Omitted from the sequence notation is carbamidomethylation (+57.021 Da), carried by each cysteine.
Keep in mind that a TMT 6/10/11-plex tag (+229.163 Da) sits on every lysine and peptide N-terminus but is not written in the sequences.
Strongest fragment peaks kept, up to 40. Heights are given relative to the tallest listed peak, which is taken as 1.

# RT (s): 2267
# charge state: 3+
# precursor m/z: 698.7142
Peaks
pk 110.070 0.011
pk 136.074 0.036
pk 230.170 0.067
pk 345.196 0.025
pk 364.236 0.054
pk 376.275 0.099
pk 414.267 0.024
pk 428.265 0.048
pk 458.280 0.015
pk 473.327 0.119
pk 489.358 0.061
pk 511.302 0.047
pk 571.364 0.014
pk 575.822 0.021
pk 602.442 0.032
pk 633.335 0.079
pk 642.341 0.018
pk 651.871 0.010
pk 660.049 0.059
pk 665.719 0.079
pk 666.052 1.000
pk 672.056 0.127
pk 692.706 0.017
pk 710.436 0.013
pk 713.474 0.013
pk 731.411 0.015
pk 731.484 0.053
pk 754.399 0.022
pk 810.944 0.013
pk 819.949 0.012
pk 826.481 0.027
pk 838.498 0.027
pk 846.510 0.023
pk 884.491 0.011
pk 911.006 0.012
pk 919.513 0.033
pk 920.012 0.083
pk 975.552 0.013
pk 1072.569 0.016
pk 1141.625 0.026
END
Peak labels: 230.170 intact tag, 345.196 b1, 364.236 b4^2+, 376.275 y1, 428.265 b5^2+, 458.280 b2, 489.358 y2, 511.302 b7-H3PO4^2+, 571.364 b3, 575.822 b8-H3PO4^2+, 602.442 y3, 633.335 b9-H3PO4^2+, 666.052 prec-H3PO4^3+, 692.706 prec-H2O^3+, 710.436 b4-NH3, 713.474 y4-H2O, 731.484 y4, 754.399 b11-H3PO4^2+, 810.944 b12-H3PO4^2+, 826.481 y12-H3PO4^2+, 838.498 b5-NH3, 846.510 y5, 975.552 y6, 1141.625 y8-H3PO4
Ranking:
- DIIRQPS(ph)EDEIIK, very high
Calculated mass: 2093.1175 Da
Error: +1.5 ppm
Intensity explained: 73%
Bonds covered: 11 of 12
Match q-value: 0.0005
Protein: Astrocytic phosphoprotein PEA-15 (pea15, E7FEH9)
Residues: 110-122
Order not shown by the fragments: P6-S7

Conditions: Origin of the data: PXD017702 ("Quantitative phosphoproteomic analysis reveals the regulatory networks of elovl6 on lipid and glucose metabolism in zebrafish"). Source organism: Danio rerio. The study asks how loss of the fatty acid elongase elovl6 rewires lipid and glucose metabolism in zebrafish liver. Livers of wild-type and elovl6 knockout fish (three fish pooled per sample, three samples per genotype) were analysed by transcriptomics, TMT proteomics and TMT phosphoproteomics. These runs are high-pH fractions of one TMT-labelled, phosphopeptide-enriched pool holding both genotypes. Conditions of this sample: material: liver; extract: IMAC phosphopeptide enrichment; tmt mix: wild type and elovl6 knockout livers. Protease for the digest: trypsin. Tandem mass spectra were obtained on Q Exactive Plus by means of HCD fragmentation.